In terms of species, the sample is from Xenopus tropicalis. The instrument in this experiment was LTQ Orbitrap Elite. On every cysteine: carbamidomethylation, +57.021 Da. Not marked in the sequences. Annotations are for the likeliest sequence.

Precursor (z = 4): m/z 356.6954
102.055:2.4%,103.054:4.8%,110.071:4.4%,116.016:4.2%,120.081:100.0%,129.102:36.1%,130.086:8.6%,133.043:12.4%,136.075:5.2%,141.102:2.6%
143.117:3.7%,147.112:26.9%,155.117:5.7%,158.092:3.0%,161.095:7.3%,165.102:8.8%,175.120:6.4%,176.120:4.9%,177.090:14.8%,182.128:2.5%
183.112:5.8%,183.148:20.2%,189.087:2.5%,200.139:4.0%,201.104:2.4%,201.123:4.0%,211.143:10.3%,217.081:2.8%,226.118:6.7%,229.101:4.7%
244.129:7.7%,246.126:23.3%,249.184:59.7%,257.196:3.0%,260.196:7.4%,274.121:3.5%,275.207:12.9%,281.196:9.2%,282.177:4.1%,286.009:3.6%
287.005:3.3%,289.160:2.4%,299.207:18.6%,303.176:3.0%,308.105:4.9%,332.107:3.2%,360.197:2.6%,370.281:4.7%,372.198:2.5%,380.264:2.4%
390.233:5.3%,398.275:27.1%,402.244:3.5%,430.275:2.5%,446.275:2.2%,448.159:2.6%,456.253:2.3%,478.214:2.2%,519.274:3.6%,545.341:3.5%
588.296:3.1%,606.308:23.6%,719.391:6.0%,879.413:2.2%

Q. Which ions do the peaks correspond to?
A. Imm-E 102.06, Imm-F 120.08, y1-H2O 129.10, y1-NH3 130.09, Imm-C(cam) 133.04, b3-H2O(2+) 141.10, y1 147.11, b2-H2O 182.13, b2-NH3 183.11, internal-SE-CO 189.09, b2 200.14, internal-LS 201.12, internal-SE 217.08, internal-DK 244.13, internal-CL-CO 246.13, y2-H2O 257.20, internal-CL 274.12, y2 275.21, b3-H2O 281.20, b3-NH3 282.18, b3 299.21, internal-FC 308.11, internal-SED 332.11, y6(2+) 360.20, a4 370.28, b4-H2O 380.26, y3 390.23, b4 398.28, y4 519.27, b5 545.34, y5-H2O 588.30, y5 606.31, y6 719.39, y7 879.41

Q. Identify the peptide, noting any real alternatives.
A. KAVVFCLSEDKK 0.99

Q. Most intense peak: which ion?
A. The peak at m/z 120.081 is the ion Imm-F, which here means the immonium ion of phenylalanine.

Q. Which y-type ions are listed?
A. y1, y2, y3, y4, y5, y6 and y7.